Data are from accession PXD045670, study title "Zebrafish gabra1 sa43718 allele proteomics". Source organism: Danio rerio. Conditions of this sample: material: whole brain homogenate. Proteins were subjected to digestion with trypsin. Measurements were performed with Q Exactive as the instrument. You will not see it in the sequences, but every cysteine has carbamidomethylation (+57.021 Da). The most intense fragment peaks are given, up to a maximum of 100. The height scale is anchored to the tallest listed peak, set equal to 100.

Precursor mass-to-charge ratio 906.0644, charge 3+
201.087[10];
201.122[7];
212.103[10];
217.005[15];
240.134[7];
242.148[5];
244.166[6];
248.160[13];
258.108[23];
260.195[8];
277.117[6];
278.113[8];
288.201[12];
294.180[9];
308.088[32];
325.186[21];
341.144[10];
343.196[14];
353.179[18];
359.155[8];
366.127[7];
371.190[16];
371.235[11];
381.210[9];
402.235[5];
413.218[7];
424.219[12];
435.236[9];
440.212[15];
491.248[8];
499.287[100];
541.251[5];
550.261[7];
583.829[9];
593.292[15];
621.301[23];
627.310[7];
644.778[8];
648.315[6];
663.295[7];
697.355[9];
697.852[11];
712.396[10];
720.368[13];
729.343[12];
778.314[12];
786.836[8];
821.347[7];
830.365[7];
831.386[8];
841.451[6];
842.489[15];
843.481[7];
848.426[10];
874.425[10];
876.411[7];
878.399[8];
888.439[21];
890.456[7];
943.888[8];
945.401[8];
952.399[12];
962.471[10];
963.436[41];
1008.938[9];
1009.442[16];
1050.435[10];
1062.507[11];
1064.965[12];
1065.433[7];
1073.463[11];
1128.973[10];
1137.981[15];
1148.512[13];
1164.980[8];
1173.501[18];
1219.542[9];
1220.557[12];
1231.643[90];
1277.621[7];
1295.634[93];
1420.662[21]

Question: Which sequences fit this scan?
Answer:
* EAGLAEELEDSHTDAGAGGKDGDAGDTK (confidence 0.99)

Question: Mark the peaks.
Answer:
201.087: b2+
242.148: internal AGL
248.160: y2+
258.108: b3+
343.196: a4+
353.179: b4-H2O+
371.190: b4+
424.219: b5-H2O+
491.248: y5+
663.295: y7+
778.314: y8+
786.836: y17++
821.347: y18-H2O++
830.365: y18++
943.888: y20-NH3++
952.399: y20++
963.436: y10+
1008.938: y21++
1009.442: y21++ 13C
1064.965: y22-NH3++
1073.463: y22++
1128.973: y23-H2O++
1137.981: y23++
1148.512: y13+
1164.980: y24-NH3++
1173.501: y24++
1219.542: y14+

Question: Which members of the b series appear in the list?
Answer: b2, b3 and b4.

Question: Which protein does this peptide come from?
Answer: Transcription initiation factor TFIID subunit 5 (taf5, Q32PW4), residues 82 to 109.